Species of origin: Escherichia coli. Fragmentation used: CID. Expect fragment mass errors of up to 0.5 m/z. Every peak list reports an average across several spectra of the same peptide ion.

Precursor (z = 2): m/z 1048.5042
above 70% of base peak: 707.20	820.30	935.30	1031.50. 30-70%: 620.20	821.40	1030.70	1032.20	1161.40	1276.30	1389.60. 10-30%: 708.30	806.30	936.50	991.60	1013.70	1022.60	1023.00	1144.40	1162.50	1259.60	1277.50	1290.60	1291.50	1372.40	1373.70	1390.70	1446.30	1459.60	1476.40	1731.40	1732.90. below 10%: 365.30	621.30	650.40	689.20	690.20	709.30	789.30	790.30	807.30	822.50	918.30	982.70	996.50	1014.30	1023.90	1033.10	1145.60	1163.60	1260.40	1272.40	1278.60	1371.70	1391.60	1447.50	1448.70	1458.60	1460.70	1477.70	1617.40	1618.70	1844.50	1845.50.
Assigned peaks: 620.20 (y5), 621.30 (y5 13C), 707.20 (y6 or b7), 789.30 (b8-NH3), 790.30 (b8-NH3 13C), 806.30 (b8), 807.30 (b8 13C), 820.30 (y7), 821.40 (y7 13C), 918.30 (b9-NH3 or y8-NH3), 935.30 (y8 or b9), 991.60 (y18^2), 1144.40 (y10-NH3 or b11-NH3), 1161.40 (y10), 1162.50 (y10 13C), 1272.40 (y11-H2O), 1290.60 (y11), 1291.50 (y11 13C), 1389.60 (y12), 1390.70 (y12 13C), 1458.60 (b14-H2O), 1459.60 (b14-NH3), 1460.70 (b14-NH3 13C)
Potential peptides:
1. NHLNGNGVEIIDISPMGC(+57.02)R [99%]
Modified residues: carbamidomethylation on C18
Monoisotopic mass: 2094.9939 Da
Explained intensity: 50%